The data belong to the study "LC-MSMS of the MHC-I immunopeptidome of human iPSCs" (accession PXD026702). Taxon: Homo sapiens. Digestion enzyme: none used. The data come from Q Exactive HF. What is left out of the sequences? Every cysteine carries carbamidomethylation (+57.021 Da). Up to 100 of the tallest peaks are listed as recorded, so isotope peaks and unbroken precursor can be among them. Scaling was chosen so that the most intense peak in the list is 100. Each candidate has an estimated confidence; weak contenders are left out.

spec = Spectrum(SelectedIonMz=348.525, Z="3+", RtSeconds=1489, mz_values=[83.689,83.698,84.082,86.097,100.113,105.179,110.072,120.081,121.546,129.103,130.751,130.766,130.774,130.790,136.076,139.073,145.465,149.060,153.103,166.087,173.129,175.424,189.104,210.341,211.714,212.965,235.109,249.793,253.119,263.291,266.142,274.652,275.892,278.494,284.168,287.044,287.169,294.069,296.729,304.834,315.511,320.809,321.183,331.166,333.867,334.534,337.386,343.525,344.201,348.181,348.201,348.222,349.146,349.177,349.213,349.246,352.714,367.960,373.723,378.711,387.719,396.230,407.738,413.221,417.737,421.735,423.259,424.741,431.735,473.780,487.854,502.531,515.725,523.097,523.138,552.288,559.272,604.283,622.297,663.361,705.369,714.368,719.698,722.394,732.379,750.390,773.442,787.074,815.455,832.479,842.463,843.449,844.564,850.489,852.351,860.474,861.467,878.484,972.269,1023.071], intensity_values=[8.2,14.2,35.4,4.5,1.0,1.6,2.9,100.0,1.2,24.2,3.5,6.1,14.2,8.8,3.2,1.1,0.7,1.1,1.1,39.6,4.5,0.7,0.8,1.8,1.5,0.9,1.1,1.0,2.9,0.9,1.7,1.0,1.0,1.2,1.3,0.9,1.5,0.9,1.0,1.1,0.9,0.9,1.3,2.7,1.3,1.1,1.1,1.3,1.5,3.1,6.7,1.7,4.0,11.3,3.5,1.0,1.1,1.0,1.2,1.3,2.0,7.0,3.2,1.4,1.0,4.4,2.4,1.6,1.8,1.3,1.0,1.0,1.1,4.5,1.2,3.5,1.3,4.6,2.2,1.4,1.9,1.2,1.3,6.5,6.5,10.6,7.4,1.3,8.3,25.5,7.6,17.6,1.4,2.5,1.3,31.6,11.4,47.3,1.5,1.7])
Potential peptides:
* KKFRSGSSF (95%)
Mods: none
Formula: C47H74N14O13
Monoisotopic mass: 1042.5560 Da
Cleavages seen: 4 of 8
Residues whose order the peaks leave open: F3-G6
Interpreted peaks: imm(K-NH3) (84.082) | imm(F) (120.081) | b2++ (129.103) | y1 (166.087) | y2-H2O (235.109) | y2 (253.119) | b6-NH3++ (344.201) | b6++ (352.714) | b7-NH3++ (387.719) | b7++ (396.230) | y6-H2O (622.297) | b7-H2O (773.442) | a8 (850.489) | b8-H2O (860.474) | b8-NH3 (861.467) | b8 (878.484)